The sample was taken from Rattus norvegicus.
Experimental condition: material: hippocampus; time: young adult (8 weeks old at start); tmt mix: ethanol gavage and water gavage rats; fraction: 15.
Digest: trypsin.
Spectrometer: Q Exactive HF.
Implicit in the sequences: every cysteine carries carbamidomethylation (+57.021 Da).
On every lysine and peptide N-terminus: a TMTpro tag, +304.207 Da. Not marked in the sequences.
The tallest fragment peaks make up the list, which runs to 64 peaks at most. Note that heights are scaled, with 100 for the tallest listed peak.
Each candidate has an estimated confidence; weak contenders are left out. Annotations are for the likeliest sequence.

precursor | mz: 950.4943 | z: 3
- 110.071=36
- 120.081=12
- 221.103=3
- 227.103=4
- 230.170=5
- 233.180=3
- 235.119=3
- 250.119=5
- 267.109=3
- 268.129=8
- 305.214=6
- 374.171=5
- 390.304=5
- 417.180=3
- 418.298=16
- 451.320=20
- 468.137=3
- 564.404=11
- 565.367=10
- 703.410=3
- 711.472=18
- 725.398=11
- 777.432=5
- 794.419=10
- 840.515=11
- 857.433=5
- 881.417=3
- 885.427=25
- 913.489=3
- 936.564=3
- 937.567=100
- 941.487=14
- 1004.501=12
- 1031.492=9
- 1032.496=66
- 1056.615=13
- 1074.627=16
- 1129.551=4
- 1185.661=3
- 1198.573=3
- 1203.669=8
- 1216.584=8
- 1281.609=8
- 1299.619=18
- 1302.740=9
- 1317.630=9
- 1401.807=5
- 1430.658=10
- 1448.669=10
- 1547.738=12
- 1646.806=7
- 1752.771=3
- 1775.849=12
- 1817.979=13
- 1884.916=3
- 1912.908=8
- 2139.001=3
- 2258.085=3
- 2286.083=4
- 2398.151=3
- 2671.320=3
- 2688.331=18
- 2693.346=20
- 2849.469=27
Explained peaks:
110.071 immonium H
120.081 immonium F
227.103 internal PE
235.119 internal HP
267.109 internal EH
305.214 cleaved tag
374.171 internal PEF
390.304 a1+
417.180 internal PSTM
418.298 b1+
451.320 y1+
468.137 internal FCC
564.404 y2+
565.367 b2+
711.472 y3+
725.398 b3+
840.515 y4+
857.433 a4+
885.427 b4+
937.567 y5+
1004.501 a5+
1032.496 b5+
1056.615 y6-H2O+
1074.627 y6+
1129.551 b6+
1185.661 y7-H2O+
1198.573 b7-H2O+
1203.669 y7+
1216.584 b7+
1299.619 b8-H2O+
1302.740 y8+
1317.630 b8+
1401.807 y9+
1430.658 b9-H2O+
1448.669 b9+
1547.738 b10+
1646.806 b11+
1775.849 b12+
1817.979 y13+
1884.916 a13+
1912.908 b13+
2139.001 b15+
2258.085 a16+
2286.083 b16+
2849.469 precursor+
Rank 1: LFCCFPSTMVVEHPEFLK
Conf.: confident
Close rivals: none
PTMs: only the fixed ones | Monoisotopic mass: 2848.4611 Da | Error: -0.0 ppm | Matched intensity: 82% | Neutral mass: 2848.461 Da